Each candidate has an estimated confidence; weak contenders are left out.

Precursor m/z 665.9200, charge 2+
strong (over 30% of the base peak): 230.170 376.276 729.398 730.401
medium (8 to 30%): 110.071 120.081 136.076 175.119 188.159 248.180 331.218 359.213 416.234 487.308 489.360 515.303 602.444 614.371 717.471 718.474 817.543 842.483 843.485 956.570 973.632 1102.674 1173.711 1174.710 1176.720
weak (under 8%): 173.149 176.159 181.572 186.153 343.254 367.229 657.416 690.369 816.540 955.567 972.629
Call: (tmt)-EGVVDILK(tmt) (confidence 99%)
Chemical formula: C55[13C]8H109N11[15N]2O17 | Mass error: -1.4 ppm | Share of listed intensity explained: 54% | Backbone bonds with an ion: 7 of 7 | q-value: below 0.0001 | Taxon: Mus musculus | Order taken from the database: none
What each peak is:
- whole tag, 230.170
- b5, 729.398
- y1, 376.276
- b3, 515.303
- b1, 359.213
- y2, 489.360
- a3, 487.308
- y3, 602.444
- b2, 416.234
- a1, 331.218
- b4, 614.371
- y4, 717.471
- b6, 842.483
- y5, 816.540
- b7, 955.567
- y7, 972.629

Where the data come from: The biological material was derived from Mus musculus. Sample conditions: strain: C57BL/6J background; material: hippocampus; time: postnatal day 20; extract: total proteome (phospho-enrichment flow-through), high-pH reversed-phase fraction; tmt mix: 5 control and 5 Ndr1/2 double knockout hippocampi; fraction: high-pH fraction 4. The enzyme used for digestion was trypsin. Mass spectrometer: Orbitrap Eclipse. Fragmentation method: HCD.